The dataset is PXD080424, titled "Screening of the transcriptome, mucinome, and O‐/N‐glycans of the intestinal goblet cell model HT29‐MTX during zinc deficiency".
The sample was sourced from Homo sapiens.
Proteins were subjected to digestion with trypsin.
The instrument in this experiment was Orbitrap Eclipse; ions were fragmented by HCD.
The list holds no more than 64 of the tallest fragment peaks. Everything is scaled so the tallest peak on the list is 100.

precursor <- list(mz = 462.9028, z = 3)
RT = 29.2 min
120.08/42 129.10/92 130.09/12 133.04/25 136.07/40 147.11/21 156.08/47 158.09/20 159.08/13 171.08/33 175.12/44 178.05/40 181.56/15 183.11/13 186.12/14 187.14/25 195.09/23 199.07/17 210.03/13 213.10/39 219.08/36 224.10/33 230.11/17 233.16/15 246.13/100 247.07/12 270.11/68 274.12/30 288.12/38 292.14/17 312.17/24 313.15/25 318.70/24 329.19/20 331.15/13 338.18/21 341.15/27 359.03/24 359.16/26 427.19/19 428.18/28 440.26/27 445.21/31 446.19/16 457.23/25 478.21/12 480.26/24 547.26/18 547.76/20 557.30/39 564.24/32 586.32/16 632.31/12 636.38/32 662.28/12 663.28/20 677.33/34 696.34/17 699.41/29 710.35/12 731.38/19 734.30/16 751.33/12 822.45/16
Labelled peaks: 133.04: a1, 156.08: y1, 195.09: y2-H2O, 213.10: y2, 246.13: a2, 274.12: b2, 292.14: internal-GPH, 312.17: y3, 318.70: y6 2+, 331.15: b3, 440.26: y4, 457.23: prec-NH3 3+, 480.26: y9 2+, 557.30: y11 2+, 636.38: y6, 822.45: y8
First choice: C(+57.02)LGPHGEPVKVGH - secure, 99%
Modifications: carbamidomethylation on C1 | Formula: C60H95N19O17S | Theoretical neutral mass: 1385.6874 Da | Mass error: -0.6 ppm | Explained intensity: 30% | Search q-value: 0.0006 | Protein match: Mucin-5AC (MUC5AC, P98088) | Protein's organism: Homo sapiens | Peptide ends: one end was not made by the enzyme